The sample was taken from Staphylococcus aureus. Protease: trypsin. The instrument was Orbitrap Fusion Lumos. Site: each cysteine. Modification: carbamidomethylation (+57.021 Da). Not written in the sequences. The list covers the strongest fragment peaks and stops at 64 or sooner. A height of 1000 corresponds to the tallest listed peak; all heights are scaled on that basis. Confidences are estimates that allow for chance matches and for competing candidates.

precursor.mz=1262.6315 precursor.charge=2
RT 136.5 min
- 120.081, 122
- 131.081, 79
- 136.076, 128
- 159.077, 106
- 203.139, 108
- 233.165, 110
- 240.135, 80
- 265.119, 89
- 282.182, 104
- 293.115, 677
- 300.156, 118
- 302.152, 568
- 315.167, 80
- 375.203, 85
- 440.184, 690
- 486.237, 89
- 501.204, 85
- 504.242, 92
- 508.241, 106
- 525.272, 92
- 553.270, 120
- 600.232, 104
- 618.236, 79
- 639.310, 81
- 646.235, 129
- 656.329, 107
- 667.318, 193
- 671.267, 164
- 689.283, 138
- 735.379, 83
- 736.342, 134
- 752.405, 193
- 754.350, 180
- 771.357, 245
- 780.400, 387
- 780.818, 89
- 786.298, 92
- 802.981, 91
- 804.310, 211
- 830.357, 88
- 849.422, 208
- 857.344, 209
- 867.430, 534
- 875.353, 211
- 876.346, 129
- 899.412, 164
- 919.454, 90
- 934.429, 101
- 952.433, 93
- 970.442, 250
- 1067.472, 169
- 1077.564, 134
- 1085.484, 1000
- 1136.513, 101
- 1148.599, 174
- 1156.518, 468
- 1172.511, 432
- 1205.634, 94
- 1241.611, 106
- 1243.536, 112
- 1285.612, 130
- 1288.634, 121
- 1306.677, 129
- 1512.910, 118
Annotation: y2 = 203.139; b2 = 293.115; b3 = 440.184; b4 = 553.270; b6 = 667.318; b7 = 780.400; b8 = 867.430; b10 = 1077.564; b11 = 1148.599; b12 = 1205.634; b13 = 1306.677; b8-H2O = 849.422; a2 = 265.119; a4 = 525.272; a7 = 752.405; internal PLA = 282.182; internal DAL = 300.156; internal GGLS = 315.167; internal FIGG = 375.203; imm. F = 120.081; imm. Y = 136.076
Suggested sequence: YEFIGGLSPLAGTTDDQADALVSAL
Match confidence: high, 90%
Modifications: none
Share of listed intensity explained: 38%
Bond coverage: 11 of 24
Protein's organism: Staphylococcus aureus
Neutral mass: 2523.248 Da